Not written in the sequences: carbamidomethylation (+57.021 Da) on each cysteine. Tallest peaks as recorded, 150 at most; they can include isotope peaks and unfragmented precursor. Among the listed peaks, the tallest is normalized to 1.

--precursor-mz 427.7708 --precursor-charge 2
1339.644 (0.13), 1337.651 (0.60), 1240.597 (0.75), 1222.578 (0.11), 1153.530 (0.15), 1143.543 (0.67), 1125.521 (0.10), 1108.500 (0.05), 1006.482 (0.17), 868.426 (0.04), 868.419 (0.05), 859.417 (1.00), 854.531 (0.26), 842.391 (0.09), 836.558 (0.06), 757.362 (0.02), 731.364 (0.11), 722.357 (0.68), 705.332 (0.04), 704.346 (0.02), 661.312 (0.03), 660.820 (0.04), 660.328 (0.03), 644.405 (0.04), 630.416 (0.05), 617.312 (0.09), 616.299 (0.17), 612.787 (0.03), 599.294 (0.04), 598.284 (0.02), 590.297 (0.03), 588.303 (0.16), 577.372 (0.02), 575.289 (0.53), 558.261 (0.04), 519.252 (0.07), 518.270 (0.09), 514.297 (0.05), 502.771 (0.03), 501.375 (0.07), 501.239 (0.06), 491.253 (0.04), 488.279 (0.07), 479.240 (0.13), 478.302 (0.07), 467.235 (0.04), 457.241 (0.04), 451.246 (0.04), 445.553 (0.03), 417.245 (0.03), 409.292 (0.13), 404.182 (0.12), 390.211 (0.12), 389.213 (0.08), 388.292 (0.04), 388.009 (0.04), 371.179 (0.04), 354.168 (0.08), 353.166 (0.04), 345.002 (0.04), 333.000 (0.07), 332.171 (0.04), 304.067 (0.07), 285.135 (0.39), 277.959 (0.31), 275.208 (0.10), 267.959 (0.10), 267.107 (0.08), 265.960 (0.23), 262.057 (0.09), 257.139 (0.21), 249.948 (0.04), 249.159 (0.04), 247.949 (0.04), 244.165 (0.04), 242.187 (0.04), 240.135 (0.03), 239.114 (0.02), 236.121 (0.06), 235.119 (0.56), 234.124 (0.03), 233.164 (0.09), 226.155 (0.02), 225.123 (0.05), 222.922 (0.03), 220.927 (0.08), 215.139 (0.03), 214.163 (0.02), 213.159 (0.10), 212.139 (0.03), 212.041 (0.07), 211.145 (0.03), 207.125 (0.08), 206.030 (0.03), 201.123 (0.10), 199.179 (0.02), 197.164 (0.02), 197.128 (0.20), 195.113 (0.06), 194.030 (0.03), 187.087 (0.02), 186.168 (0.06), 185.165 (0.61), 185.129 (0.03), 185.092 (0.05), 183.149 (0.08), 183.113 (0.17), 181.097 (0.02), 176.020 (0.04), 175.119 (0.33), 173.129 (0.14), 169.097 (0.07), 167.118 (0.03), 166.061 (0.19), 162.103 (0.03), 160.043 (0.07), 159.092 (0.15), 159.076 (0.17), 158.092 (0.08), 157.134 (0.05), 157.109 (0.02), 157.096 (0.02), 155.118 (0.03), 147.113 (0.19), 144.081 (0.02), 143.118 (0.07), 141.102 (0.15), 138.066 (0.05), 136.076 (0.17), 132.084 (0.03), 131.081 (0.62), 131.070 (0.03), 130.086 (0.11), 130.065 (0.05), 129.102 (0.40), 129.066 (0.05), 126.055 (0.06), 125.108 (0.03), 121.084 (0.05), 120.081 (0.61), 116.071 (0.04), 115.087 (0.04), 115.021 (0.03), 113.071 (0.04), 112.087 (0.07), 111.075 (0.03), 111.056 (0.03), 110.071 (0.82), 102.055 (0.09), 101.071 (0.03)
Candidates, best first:
- (pyro)-QIELIKK, probability 90%
Modifications: cyclisation to pyroglutamate on the N-terminus
Chemical formula: C40H71N9O11
Matched intensity: 9%
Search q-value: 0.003
Fragment ions: 101.071 is immonium Q; 102.055 is immonium E; 129.102 is y1-H2O; 130.086 is y1-NH3; 147.113 is y1; 197.128 is a2; 225.123 is b2; 275.208 is y2; 354.168 is b3; 388.292 is y3; 501.375 is y4; 630.416 is y5; 854.531 is precursor

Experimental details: The proteins were cleaved with trypsin. Where isotope peaks gave a fragment's charge, it was converted to its singly charged m/z.